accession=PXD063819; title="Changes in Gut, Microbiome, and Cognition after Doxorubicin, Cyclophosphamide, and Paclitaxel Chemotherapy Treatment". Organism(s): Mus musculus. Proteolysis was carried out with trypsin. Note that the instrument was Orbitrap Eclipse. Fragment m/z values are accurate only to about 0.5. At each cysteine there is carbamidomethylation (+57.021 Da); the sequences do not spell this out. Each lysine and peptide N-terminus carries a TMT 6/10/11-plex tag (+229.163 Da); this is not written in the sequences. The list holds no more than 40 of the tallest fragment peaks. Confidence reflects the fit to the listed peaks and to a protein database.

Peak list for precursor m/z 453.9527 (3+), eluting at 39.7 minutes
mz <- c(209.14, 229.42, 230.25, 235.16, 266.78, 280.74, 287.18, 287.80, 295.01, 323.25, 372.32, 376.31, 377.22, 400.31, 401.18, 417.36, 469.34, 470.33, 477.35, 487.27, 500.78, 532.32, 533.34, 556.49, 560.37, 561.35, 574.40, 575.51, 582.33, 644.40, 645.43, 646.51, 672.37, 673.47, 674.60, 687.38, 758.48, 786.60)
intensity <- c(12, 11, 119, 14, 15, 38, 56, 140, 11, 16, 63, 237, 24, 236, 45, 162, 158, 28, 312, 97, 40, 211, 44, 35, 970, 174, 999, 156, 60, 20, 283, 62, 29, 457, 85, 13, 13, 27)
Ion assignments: 376.31 y1; 477.35 y2; 574.40 y3; 287.80 y3²⁺; 287.18 b1; 400.31 b2; 560.37 b3; 673.47 b4; 786.60 b5; 556.49 y3-H2O; 372.32 a2; 532.32 a3; 645.43 a4; 377.22 y1 13C; 401.18 b2 13C; 561.35 b3 13C; 575.51 y3 13C; 674.60 b4 13C
Ranked matches: {"GLCIIPTK": "99%"}
Modified residues: only the fixed ones; Molecular formula: C56[13C]8H112N12[15N]2O15S; Error: +0.1 ppm; Share of listed intensity explained: 82%; Bond coverage: 7 of 7; Protein match: Xanthine dehydrogenase/oxidase (Xdh, Q00519); Protein positions: 1000-1007; Organism: Mus musculus; Stretches of unproven order: none